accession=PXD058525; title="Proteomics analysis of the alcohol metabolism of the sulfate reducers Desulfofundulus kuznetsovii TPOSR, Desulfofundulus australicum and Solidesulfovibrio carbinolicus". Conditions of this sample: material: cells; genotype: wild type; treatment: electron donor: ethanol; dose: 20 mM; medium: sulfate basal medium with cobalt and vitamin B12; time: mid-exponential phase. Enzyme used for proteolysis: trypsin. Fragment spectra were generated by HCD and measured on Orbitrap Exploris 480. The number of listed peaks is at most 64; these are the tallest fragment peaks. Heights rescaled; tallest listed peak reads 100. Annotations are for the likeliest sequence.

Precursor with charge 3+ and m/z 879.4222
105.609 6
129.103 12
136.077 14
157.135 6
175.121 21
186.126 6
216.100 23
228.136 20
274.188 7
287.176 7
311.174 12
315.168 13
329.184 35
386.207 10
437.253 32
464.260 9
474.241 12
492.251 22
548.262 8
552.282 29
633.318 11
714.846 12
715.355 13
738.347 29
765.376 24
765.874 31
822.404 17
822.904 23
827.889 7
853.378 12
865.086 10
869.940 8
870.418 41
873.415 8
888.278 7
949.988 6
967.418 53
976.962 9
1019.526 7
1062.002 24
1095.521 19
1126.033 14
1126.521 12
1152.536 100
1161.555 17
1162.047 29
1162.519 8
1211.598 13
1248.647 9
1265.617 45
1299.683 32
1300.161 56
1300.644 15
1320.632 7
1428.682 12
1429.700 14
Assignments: -
First choice: unassigned
Precursor neutral mass: 2635.245 Da